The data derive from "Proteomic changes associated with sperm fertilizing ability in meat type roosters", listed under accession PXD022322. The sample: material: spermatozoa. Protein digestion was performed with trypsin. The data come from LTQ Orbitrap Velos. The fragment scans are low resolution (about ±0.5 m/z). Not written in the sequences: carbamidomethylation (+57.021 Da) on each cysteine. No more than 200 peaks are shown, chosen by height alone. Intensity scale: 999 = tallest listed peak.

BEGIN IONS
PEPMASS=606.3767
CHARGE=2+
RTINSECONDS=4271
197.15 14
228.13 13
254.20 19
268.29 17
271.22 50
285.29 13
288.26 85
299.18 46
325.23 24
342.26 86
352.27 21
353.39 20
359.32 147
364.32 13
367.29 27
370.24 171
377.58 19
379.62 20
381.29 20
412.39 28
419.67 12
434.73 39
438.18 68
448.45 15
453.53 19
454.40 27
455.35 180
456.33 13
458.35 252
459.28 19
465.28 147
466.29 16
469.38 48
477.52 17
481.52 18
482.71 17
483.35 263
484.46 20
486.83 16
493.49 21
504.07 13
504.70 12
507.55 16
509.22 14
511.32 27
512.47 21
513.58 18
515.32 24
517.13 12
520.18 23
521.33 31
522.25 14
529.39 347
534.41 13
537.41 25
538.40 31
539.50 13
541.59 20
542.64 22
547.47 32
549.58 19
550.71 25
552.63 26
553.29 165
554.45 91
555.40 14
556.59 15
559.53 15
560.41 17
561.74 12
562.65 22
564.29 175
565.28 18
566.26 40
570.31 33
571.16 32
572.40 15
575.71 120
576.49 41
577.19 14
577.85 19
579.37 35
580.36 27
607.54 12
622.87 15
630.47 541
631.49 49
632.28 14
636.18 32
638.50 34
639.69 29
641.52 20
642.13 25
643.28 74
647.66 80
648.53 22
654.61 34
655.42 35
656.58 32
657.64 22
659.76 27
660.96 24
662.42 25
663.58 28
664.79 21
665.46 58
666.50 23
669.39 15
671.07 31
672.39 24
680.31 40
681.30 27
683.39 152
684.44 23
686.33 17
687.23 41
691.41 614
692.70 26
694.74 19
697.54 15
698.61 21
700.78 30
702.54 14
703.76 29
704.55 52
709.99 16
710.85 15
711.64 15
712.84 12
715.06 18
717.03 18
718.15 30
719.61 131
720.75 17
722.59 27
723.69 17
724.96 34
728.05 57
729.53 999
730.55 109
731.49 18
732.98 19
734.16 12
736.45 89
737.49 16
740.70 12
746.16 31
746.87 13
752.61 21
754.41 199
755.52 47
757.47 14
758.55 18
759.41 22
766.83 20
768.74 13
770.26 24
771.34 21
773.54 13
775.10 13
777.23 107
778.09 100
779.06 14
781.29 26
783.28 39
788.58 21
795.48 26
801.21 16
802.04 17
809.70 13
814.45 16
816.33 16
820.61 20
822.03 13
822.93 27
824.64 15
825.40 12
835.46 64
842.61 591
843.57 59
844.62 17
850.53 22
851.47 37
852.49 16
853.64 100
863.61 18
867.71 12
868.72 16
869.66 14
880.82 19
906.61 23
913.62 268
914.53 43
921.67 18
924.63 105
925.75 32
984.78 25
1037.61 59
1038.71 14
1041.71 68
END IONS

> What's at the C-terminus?
Arginine (R)

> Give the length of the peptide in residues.
13 amino acid residues.

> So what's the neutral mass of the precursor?
That works out to 1210.739 Da: (m/z − 1.00728) × 2.

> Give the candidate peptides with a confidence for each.
GLGAAIVTAVALR (firm)

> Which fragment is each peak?
729.53 y7+; 842.61 y8+; 630.47 y6+; 529.39 y5+; 913.62 y9+; 483.35 b6+; 458.35 y4+; 754.41 b9+; 455.35 a6+; 370.24 b5+; 683.39 b8+; 359.32 y3+; 465.28 b6-H2O+; 730.55 y7+ 13C; 924.63 b11+; 853.64 b10+; 736.45 b9-H2O+; 342.26 a5+ or y3-NH3+; 288.26 y2+; 1041.71 y11+; 843.57 y8+ 13C; 1037.61 b12+; 665.46 b8-H2O+; 631.49 y6+ 13C; 755.52 b9+ 13C; 299.18 b4+; 914.53 y9+ 13C; 925.75 b11+ 13C; 684.44 b8+ 13C; 906.61 b11-H2O+; 666.50 b8-H2O+ 13C; 352.27 b5-H2O+; 484.46 b6+ 13C; 459.28 y4+ 13C; 466.29 b6-H2O+ 13C; 737.49 b9-H2O+ 13C; 1038.71 b12+ 13C

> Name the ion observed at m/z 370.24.
m/z 370.24 represents b5+, namely the first 5 residues (GLGAA), charge 1+.

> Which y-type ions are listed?
y2, y3, y4, y5, y6, y7, y8, y9 and y11.

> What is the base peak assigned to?
The identity of the m/z 729.53 peak is y7+: the last 7 residues (VTAVALR), charge 1+.

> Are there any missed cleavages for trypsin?
No.